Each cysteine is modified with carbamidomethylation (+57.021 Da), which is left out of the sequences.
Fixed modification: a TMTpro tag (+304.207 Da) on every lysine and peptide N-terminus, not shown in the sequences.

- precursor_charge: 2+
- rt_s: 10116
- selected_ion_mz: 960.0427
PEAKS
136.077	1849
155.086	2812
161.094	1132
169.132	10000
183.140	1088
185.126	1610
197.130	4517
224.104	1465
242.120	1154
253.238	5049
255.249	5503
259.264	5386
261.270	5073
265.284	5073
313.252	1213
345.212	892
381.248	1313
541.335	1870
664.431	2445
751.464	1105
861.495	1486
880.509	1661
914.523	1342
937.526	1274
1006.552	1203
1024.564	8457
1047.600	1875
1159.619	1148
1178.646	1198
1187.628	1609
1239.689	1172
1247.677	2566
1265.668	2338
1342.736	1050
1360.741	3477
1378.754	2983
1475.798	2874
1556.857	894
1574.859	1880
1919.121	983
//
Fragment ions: 161.094 is y2, 345.212 is y4, 541.335 is y6, 664.431 is b3, 751.464 is b4, 880.509 is b5, 937.526 is b6, 1024.564 is b7, 1178.646 is b9, 1265.668 is b10, 1378.754 is b11, 1475.798 is b12, 1574.859 is b13, 1006.552 is b7-H2O, 1247.677 is b10-H2O, 1360.741 is b11-H2O, 1556.857 is b13-H2O, 381.248 is int(PVLA)
What it could be:
1. LFVSEGSPGSLPVLAAA: very high, 99%
PTMs: only the fixed ones
Calculated monoisotopic mass: 1918.0736 Da
Precursor error: -1.4 ppm
Intensity explained: 39%
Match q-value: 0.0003
Protein's organism: Cricetulus griseus
Measured neutral mass: 1918.071 Da
Peptide ends: one end was not made by the enzyme
Stretches of unproven order: L1-V3, P8-G9, L14-A15

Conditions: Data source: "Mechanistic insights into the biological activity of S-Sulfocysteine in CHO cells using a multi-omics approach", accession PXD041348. The sample under study is from Cricetulus griseus. Sample conditions: run type: fraction series; strain: CHO-K1 GS; material: cells; extract: tryptic peptides, high pH reversed-phase fraction; fraction: fraction 3. Proteolytic enzyme: trypsin. Instrument for these spectra: timsTOF Pro.